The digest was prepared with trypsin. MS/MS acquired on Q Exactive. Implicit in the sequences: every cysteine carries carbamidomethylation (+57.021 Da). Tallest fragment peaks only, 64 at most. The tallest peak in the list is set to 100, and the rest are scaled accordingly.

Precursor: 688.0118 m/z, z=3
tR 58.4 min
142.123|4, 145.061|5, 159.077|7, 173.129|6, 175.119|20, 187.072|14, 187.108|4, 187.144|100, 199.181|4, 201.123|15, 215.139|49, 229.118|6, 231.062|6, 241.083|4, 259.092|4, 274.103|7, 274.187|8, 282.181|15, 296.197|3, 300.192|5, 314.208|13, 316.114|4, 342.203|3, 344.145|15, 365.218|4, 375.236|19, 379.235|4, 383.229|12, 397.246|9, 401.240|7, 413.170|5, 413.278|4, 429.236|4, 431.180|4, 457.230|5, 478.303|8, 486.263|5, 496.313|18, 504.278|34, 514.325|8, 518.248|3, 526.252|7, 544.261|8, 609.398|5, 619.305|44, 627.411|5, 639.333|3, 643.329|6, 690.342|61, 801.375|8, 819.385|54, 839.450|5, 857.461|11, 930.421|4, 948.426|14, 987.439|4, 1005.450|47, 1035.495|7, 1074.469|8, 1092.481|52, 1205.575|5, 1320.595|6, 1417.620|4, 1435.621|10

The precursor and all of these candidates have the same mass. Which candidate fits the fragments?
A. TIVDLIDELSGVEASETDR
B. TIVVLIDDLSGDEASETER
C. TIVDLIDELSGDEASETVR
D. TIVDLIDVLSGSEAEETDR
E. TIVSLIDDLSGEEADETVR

E
Matched b and y ions by option: 4 for A, 4 for B, 7 for C, 4 for D and 19 for E.

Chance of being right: 0.99
Matched peaks:
175.119  y1
274.187  y2
375.236  y3
504.278  y4
619.305  y5
690.342  y6
819.385  y7
948.426  y8
1005.450  y9
1092.481  y10
1205.575  y11
1320.595  y12
1435.621  y13
215.139  b2
314.208  b3
401.240  b4
514.325  b5
627.411  b6
857.461  b8
486.263  y4-H2O
801.375  y7-H2O
930.421  y8-H2O
987.439  y9-H2O
1074.469  y10-H2O
1417.620  y13-H2O
296.197  b3-H2O
383.229  b4-H2O
496.313  b5-H2O
609.398  b6-H2O
839.450  b8-H2O
187.144  a2
145.061  int SG
159.077  int GE-CO
173.129  int SL-CO
187.072  int GE
187.108  int VS
201.123  int SL
229.118  int ID
231.062  int DD
241.083  int EE-H2O
259.092  int EE
274.103  int SGE
282.181  int IVS-H2O
300.192  int IVS
316.114  int GEE
342.203  int LID
344.145  int IDD
413.278  int IVSL
429.236  int SLID
431.180  int DDLS
457.230  int LIDD